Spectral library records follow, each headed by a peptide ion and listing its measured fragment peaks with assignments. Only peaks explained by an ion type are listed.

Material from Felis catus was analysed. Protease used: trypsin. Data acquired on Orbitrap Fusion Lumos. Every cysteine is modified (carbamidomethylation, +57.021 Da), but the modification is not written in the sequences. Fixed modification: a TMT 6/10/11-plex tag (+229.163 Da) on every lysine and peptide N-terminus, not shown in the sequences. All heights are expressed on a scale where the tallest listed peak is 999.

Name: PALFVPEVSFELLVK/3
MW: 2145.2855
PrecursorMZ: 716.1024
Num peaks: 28
120.080 278 Imm-F
199.107 53 PE-CO internal
207.112 71 SF-CO internal
227.102 216 PE internal
230.170 190 intact tag
235.108 58 SF internal
277.118 96 FE internal
326.170 83 VPE internal
364.149 45 SFE internal
376.275 616 y(1)
398.260 59 b(2)
413.201 57 PEVS internal
475.344 682 y(2)
483.347 43 a(3)
511.343 131 b(3)
588.428 322 y(3)
658.412 424 b(4)
689.315 53 PEVSFE internal
701.513 179 y(4)
729.483 49 a(5)
757.480 999 b(5)
830.553 110 y(5)
977.618 53 y(6)
983.576 237 b(7)
1082.645 118 b(8)
1151.663 136 b(9)-H2O
1169.673 69 b(9)
1445.784 43 b(11)
Assignment confidence: confident